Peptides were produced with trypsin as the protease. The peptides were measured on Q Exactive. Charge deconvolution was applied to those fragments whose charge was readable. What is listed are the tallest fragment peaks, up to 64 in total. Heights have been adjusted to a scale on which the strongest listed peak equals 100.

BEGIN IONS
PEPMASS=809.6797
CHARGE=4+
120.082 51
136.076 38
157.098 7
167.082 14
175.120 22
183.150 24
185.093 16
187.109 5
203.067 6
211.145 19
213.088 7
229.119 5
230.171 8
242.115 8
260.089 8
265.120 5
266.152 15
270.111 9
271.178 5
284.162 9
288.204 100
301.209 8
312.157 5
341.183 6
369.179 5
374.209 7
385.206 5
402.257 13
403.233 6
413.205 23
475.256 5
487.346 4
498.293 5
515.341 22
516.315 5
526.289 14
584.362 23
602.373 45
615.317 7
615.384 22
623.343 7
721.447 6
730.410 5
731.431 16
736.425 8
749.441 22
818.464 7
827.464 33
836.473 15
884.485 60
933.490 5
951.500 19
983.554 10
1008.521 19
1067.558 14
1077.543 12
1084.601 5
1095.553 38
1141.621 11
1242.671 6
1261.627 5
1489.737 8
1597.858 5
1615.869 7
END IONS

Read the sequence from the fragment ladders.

A neutral mass of 3234.690 Da follows from the precursor at m/z 809.6797 with charge 4+.

Reading from the C-terminal end, the y series starts at water plus a proton (19.018):
y1 175.120: +156.102 = R
y2 288.204: +113.084 = L/I
y3 403.233: +115.029 = D
y4 516.315: +113.082 = L/I
y5 615.384: +99.069 = V
y6 730.410: +115.026 = D
y7 827.464: +97.054 = P
y8 884.485: +57.021 = G
y9 983.554: +99.069 = V
y10 1084.601: +101.047 = T
y11 1141.621: +57.020 = G
y12 1242.671: +101.050 = T
y ion 1615.869: +373.198 = residues left unassigned
The last y ion falls 1619.83 short of MH+, which corresponds to residues left unassigned

b series, N-terminal end first, starting from the mass of a proton (1.007):
b1 301.209: +300.202 = A with the terminal +229.16
b2 402.257: +101.048 = T
b3 515.341: +113.084 = L/I
b4 602.373: +87.032 = S
b5 749.441: +147.068 = F
b6 836.473: +87.032 = S
b7 951.500: +115.027 = D
b8 1008.521: +57.021 = G
b9 1095.553: +87.032 = S

From b 1095.553, y 1615.869 and the neutral mass: 525.28 = residues left unassigned

Combined: [+229.1629]-ATLSFSDGS(525.28 Da)(373.198 Da)TGTVGPDVLDLR. These steps give only the mass of each gap. L stands for leucine or isoleucine, which have the same mass.

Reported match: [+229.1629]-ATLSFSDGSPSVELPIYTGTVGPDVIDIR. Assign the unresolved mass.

Gap 525.28 -> PSVEL (525.280)
Gap 373.198 -> PIY (373.200)
The whole peptide comes to 3234.686 Da, against 3234.690 measured.

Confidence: 0.99
Marked peaks: 120.082 imm(F); 136.076 imm(Y); 157.098 int. VG; 167.082 int. SP-H2O; 175.120 y1; 183.150 int. LP-CO; 185.093 int. SP; 187.109 int. SV; 203.067 int. SD; 211.145 int. LP; 213.088 int. PD; 229.119 int. VE; 230.171 intact tag; 242.115 int. GSP; 260.089 int. SDG; 265.120 int. YT; 266.152 int. PSV-H2O; 270.111 int. GPD; 271.178 y2-NH3; 284.162 int. PSV; 288.204 y2; 301.209 b1; 312.157 int. PDV; 369.179 int. VGPD; 374.209 int. PIY; 402.257 b2; 403.233 y3; 413.205 int. PSVE; 475.256 int. PIYT; 487.346 a3; 515.341 b3; 516.315 y4; 526.289 int. PSVEL; 584.362 b4-H2O; 602.373 b4; 615.384 y5; 623.343 int. PSVELP; 721.447 a5; 730.410 y6; 731.431 b5-H2O; 749.441 b5; 818.464 b6-H2O; 827.464 y7; 836.473 b6; 884.485 y8; 933.490 b7-H2O; 951.500 b7; 983.554 y9; 1008.521 b8; 1067.558 a9; 1077.543 b9-H2O; 1084.601 y10; 1095.553 b9; 1141.621 y11; 1242.671 y12; 1261.627 b11-H2O; 1489.737 b13-H2O; 1597.858 y15-H2O; 1615.869 y15